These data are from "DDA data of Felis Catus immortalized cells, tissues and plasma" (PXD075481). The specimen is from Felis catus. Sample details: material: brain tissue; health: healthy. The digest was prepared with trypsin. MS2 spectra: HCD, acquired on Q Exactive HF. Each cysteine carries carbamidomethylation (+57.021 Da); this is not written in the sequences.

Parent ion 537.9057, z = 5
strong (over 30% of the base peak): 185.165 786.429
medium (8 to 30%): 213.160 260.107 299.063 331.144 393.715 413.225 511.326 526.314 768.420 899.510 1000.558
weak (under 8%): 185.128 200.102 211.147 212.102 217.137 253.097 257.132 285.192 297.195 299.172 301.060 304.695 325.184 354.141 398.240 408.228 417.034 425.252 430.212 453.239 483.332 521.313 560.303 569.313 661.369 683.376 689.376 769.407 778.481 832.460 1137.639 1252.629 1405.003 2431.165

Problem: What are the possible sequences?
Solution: LVLAGGPLGLMQAVLDHTIPYLHTR
Estimated confidence: near certain

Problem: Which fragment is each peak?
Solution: 185.128: internal LA; 185.165: a2; 200.102: internal QA; 212.102: internal GGP; 213.160: b2; 260.107: internal MQ; 299.172: internal QAV; 331.144: internal MQA; 354.141: internal DHT; 393.715: y6 2+; 413.225: y3; 430.212: internal GLMQ; 483.332: a6; 511.326: b6; 526.314: y4; 560.303: y9-H2O 2+; 569.313: y9 2+; 683.376: y11 2+; 689.376: y5; 768.420: y13 2+; 769.407: y6-NH3; 778.481: b9; 786.429: y6; 832.460: y14 2+; 899.510: y7; 1000.558: y8; 1252.629: y10